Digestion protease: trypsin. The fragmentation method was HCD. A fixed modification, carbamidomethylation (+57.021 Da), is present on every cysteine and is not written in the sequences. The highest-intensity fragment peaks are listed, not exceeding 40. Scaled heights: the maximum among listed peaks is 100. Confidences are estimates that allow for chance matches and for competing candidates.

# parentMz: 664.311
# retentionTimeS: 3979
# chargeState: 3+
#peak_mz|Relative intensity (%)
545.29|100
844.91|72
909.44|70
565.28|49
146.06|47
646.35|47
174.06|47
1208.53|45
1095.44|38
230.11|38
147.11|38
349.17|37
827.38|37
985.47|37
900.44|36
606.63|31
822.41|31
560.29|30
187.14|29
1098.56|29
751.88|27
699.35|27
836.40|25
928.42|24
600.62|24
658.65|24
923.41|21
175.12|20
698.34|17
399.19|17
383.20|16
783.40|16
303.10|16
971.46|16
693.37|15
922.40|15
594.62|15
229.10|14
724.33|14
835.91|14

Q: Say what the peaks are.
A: 147.11 y1 +K, 349.17 y3 +SD, 545.29 y5 +PV, 646.35 y6 +T, 783.40 y7 +H, 751.88 y13 2+, 844.91 y15 2+ +GE, 909.44 y16 2+ +E, 606.63 y16 3+, 174.06 b1 +[Acetyl]-M, 303.10 b2 +E, 1095.44 b9, 1208.53 b10 +I, 383.20 y7-H2O 2+, 835.91 y15-H2O 2+, 836.40 y15-NH3 2+, 900.44 y16-H2O 2+, 146.06 a1, 399.19 internal-PVSD

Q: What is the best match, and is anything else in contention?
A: [Acetyl]-MEGESSRFEIHTPVSDK (prob. 99%)